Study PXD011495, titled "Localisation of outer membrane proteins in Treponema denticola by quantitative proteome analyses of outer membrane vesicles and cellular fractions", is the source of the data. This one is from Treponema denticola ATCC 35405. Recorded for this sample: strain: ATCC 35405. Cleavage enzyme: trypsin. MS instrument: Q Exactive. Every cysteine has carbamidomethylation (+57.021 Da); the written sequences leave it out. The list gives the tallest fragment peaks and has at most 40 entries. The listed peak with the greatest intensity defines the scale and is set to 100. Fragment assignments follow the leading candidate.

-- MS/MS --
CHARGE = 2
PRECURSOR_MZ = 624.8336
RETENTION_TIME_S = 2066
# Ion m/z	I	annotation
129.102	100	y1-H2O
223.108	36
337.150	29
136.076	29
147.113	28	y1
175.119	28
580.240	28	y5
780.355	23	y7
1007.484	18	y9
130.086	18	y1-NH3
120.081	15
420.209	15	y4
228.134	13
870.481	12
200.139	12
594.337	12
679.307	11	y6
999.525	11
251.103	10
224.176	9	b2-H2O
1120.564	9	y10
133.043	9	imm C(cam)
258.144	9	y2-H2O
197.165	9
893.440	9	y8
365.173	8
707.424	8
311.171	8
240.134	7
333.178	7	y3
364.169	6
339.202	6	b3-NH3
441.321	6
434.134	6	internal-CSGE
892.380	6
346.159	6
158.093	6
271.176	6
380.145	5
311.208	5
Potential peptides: {"KLNITVCSGEK": "99%"}
Chemical formula: C52H93N15O18S
Mass error: -1.4 ppm
Matched intensity: 51%
Source protein: Uncharacterized protein (TDE_1255, Q73NA0)
Protein positions: 127-137
Species: Treponema denticola
Residues whose order the peaks leave open: G9-E10
Another precursor seems to contribute: SYEYIYQKR (2+), giving y1 175.12, b2 251.10, b3 380.15, y4 594.34, y5 707.42, y6 870.48, y7 999.53